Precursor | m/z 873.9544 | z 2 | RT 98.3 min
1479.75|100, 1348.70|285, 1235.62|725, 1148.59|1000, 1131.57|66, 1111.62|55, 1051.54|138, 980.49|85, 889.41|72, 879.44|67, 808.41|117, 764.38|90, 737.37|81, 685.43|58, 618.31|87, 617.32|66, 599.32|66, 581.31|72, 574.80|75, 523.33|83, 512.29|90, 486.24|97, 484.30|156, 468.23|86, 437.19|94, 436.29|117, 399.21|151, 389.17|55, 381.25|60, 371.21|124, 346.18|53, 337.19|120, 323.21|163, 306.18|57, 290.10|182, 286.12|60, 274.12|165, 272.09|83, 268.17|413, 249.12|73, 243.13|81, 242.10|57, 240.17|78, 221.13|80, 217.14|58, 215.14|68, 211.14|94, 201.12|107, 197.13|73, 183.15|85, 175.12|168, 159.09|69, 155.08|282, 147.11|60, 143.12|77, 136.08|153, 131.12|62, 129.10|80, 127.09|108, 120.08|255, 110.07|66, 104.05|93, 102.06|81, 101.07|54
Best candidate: GPLMLSPSSLFSAFHR
Confidence in the match: 99%
Modified residues: none
Elemental formula: C80H123N21O21S
Cleavages seen: 9 of 15
Protein match: Phosphatidate phosphatase LPIN2 (LPIN2, Q92539)
Stretches of unproven order: G1-P2, S8-L10, S12-H15
Identified fragments:
* 104.05 = M immonium
* 110.07 = H immonium
* 120.08 = F immonium
* 127.09 = a2
* 155.08 = b2
* 175.12 = y1
* 183.15 = int(PL-28)
* 201.12 = int(LS)
* 211.14 = int(PL)
* 240.17 = a3
* 268.17 = b3
* 371.21 = a4
* 399.21 = b4
* 484.30 = a5
* 512.29 = b5
* 574.80 = y10^2
* 581.31 = b6-18
* 599.32 = b6
* 617.32 = y5
* 618.31 = y11^2
* 764.38 = y6
* 1051.54 = y9
* 1131.57 = y10-17
* 1148.59 = y10
* 1235.62 = y11
* 1348.70 = y12
* 1479.75 = y13

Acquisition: This sample is of Homo sapiens origin. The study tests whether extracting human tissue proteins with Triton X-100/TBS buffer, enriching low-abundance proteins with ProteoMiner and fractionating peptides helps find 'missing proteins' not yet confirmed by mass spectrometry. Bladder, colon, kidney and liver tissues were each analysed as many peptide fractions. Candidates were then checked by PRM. Conditions of this sample: material: kidney tissue; method: LC-MS/MS, Q Exactive HF. The proteins were cleaved with trypsin. Method used for fragmentation: HCD.